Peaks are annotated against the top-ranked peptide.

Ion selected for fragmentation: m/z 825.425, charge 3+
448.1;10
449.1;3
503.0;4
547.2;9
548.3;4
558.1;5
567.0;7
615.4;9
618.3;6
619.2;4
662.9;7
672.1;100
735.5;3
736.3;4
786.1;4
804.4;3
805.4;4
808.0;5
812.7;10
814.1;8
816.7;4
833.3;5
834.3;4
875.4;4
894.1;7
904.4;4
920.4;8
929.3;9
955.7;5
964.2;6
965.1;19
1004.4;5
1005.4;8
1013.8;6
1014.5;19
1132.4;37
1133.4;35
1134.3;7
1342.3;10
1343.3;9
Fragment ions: y11++ 615.4 | y12 1342.3 | y18-NH3++ 965.1 | y12++ or b11++ 672.1 | y10 or b9 1132.4 | y12 isotope 1343.3
Hits:
1. (+229.16)-LEGGVAYNVIPATMSASFDFR [35%]

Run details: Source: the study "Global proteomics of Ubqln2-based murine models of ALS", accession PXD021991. Organisms in this study: Homo sapiens and Mus musculus. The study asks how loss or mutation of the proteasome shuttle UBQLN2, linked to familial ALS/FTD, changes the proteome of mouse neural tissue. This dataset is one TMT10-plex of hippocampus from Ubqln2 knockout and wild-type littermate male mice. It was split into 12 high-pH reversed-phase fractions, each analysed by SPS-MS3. Experimental condition: material: hippocampus; tmt channels: Ubqln2 knockout and wild type littermates mixed; method: TMT10-plex SPS-MS3, Orbitrap Fusion; fraction: 6. The protein sample was treated with trypsin for digestion. Precursors were fragmented using CID. Fragments were measured at unit resolution, so match them within 0.5 m/z.